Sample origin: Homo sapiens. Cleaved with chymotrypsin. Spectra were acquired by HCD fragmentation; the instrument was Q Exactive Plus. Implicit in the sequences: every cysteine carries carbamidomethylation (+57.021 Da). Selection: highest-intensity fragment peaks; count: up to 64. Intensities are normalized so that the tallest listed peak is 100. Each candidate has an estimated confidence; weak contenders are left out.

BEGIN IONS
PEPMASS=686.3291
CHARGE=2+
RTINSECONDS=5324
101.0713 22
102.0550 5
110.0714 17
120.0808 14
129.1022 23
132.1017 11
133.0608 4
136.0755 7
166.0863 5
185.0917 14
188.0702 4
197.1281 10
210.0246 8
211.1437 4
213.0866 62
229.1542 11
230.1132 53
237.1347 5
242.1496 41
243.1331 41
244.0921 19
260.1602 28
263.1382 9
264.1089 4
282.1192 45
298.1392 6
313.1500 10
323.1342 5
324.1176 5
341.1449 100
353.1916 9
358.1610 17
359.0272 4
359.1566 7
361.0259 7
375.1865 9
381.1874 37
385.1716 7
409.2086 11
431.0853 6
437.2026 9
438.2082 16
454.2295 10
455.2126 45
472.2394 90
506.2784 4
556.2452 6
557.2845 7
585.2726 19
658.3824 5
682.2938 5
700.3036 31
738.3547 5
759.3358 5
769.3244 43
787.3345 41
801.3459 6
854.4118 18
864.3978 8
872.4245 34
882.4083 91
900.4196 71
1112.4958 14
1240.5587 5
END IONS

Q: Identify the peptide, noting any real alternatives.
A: SGHVGFDSLPDQL, 99%

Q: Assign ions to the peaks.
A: 101.07 Q immonium, 110.07 H immonium, 120.08 F immonium, 132.10 y1, 185.09 int PD-CO, 211.14 int LP, 213.09 int PD, 237.13 int HV, 242.15 y2-H2O, 243.13 y2-NH3, 244.09 int DQ, 260.16 y2, 264.11 b3-H2O, 282.12 b3, 341.14 int PDQ, 353.19 a4, 358.16 y3-NH3, 375.19 y3, 381.19 b4, 438.21 b5, 454.23 y4-H2O, 455.21 y4-NH3, 472.24 y4, 557.28 a6, 585.27 b6, 682.29 b7-H2O, 700.30 b7, 759.34 a8, 769.32 b8-H2O, 787.33 b8, 872.42 a9, 882.41 b9-H2O, 900.42 b9, 1112.50 b11, 1240.56 b12

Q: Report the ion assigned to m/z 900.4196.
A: The ion b9 accounts for m/z 900.4196: the first 9 residues (SGHVGFDSL), charge 1+.

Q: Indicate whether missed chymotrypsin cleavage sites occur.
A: 1, on the C-terminal side of F6.

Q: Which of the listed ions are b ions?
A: b3, b4, b5, b6, b7, b8, b9, b11 and b12.

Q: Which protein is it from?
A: Septin-11 (SEPTIN11, Q9NVA2), residues 19 to 31.